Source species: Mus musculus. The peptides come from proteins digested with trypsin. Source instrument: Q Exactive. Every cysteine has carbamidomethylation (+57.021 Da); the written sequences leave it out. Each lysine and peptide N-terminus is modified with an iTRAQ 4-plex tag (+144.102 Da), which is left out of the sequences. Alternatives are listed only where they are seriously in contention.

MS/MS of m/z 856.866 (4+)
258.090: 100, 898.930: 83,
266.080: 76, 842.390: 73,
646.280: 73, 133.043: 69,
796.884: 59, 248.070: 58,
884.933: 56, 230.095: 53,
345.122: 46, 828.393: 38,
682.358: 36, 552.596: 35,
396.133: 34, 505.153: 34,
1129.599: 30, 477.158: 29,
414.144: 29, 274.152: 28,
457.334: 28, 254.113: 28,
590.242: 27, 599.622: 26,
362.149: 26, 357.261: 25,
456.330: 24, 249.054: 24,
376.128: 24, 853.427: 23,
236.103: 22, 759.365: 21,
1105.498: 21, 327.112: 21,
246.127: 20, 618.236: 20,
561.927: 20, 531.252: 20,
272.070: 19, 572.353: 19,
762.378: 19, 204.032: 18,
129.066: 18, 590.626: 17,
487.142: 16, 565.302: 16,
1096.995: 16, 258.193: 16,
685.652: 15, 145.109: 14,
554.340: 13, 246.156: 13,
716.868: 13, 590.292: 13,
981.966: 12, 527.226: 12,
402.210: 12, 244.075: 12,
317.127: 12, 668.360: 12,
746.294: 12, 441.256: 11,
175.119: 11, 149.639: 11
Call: EQEDLTLRPHCCLPCSCLPCSCLQCS, probability 0.90
Modified residues: only the fixed ones
Elemental formula: C133[13C]3H222N41[15N]O47S7
Calculated monoisotopic mass: 3423.4389 Da
Matched intensity: 46%
Bond coverage: 11 of 25
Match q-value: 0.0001
Measured neutral mass: 3423.435 Da
Cleavage: one end was not made by the enzyme
Annotated peaks:
ion	m/z
Imm-C(cam)	133.043
intact tag	145.109
a1	246.156
y2-H2O	248.070
y2	266.080
b1	274.152
PCS-H2O internal	327.112
PCS internal	345.122
y3-H2O	376.128
b2	402.210
PCSC internal	505.153
b3	531.252
b12^3+	561.927
b8^2+	565.302
b13^3+	599.622
PCSCL internal	618.236
b4	646.280
b10^2+	682.358
PCSCLQ internal	746.294
b5	759.365
b11^2+	762.378
b12^2+	842.390
b13^2+	898.930
b8	1129.599